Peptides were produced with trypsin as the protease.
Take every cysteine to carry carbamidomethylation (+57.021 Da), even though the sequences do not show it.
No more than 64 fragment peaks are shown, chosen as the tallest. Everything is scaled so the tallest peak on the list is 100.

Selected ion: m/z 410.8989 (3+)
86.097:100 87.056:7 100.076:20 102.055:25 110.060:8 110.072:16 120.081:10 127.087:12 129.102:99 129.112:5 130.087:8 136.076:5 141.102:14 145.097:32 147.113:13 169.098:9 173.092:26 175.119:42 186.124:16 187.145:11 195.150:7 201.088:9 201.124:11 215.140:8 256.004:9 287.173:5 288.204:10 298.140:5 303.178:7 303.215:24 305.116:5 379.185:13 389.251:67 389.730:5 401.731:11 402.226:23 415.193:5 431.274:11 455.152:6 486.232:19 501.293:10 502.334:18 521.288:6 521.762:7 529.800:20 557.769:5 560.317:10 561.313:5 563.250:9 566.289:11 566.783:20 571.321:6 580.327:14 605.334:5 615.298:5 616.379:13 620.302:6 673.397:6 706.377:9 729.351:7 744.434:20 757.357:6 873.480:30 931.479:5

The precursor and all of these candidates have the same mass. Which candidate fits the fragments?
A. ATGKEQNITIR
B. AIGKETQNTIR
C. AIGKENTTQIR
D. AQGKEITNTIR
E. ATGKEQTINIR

A
Matches (b and y ions) = 12 for A, 4 for B, 3 for C, 4 for D and 10 for E.

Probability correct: 0.99
Assigned peaks: 175.119 is y1; 288.204 is y2; 389.251 is y3; 502.334 is y4; 616.379 is y5; 744.434 is y6; 873.480 is y7; 501.293 is y8 2+; 529.800 is y9 2+; 580.327 is y10 2+; 173.092 is b2; 729.351 is b7; 186.124 is y3-H2O 2+; 521.288 is y9-NH3 2+; 571.321 is y10-H2O 2+; 145.097 is a2; 187.145 is int(IT-CO); 215.140 is int(IT); 287.173 is int(TGK); 86.097 is immonium L/I; 87.056 is immonium N; 102.055 is immonium E; 129.112 is immonium R